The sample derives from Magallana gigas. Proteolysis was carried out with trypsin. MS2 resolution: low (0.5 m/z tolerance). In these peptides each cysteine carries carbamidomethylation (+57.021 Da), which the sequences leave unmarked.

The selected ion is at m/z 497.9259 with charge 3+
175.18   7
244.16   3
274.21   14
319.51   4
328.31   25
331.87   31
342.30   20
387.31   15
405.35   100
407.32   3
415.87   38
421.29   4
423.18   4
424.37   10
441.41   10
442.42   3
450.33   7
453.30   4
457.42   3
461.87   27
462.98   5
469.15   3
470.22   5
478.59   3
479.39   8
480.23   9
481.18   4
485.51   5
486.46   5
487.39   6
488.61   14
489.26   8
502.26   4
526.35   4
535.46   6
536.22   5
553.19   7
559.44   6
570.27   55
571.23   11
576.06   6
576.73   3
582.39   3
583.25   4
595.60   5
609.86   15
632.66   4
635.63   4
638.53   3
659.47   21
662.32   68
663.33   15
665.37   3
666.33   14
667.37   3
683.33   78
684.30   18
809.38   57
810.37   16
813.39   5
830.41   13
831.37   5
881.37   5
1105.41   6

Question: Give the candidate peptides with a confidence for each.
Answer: INVNEIFCDLVR
Reliability: very high

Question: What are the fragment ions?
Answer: 405.35 -> y6++, 683.33 -> b6, 662.32 -> y5, 809.38 -> y6, 570.27 -> b5, 415.87 -> b7++, 331.87 -> y5++, 461.87 -> y7++, 659.47 -> b11++, 342.30 -> b6++, 684.30 -> b6 13C, 810.37 -> y6 13C, 609.86 -> b10++, 387.31 -> y3, 663.33 -> y5 13C, 274.21 -> y2, 666.33 -> b6-NH3, 830.41 -> b7, 571.23 -> b5 13C, 175.18 -> y1, 1105.41 -> b9, 813.39 -> b7-NH3, 831.37 -> b7 13C, 583.25 -> y9++, 526.35 -> y8++, 423.18 -> b4-H2O, 502.26 -> y4, 665.37 -> b6-H2O, 667.37 -> b6-NH3 13C

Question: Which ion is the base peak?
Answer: m/z 405.35 is due to y6++, that is, the last 6 residues (FCDLVR), charge 2+.

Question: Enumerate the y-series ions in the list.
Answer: y1, y2, y3, y4, y5, y6, y7, y8 and y9.

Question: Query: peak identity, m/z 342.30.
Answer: The peak at m/z 342.30 is b6++: the first 6 residues (INVNEI), charge 2+.